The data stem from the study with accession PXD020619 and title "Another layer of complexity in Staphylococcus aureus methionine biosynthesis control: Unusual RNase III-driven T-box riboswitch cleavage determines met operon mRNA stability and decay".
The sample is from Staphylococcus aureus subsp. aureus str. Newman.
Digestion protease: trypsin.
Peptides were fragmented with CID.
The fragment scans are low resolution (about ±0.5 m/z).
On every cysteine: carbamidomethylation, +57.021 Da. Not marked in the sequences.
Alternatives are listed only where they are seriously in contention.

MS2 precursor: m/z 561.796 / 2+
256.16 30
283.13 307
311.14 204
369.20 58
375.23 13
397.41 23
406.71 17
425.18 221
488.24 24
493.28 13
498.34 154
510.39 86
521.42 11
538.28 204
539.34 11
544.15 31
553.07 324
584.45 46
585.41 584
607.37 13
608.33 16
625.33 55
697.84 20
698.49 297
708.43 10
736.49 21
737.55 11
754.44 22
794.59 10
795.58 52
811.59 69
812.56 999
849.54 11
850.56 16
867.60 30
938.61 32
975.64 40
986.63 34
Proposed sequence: FYNLSEIAR(+10.01) (99%)
Formula: C45[13C]6H77N9[15N]4O15; Calculated monoisotopic mass: 1121.5745 Da; Share of listed intensity explained: 92%; Backbone bonds with an ion: 8 of 8; Order not fixed by the main ion series: none
Interpreted peaks: y2 at 256.16 | a2 at 283.13 | b2 at 311.14 | y3 at 369.20 | a3 at 397.41 | b3 at 425.18 | y8(2+) at 488.24 | y4 at 498.34 | a4 at 510.39 | b4 at 538.28 | b4 iso1 at 539.34 | prec-18(2+) at 553.07 | y5 at 585.41 | b5 at 625.33 | y6 at 698.49 | b6-18 at 736.49 | b6-18 iso1 at 737.55 | b6 at 754.44 | y7-17 at 795.58 | y7 at 812.56 | b7 at 867.60 | b8 at 938.61 | y8 at 975.64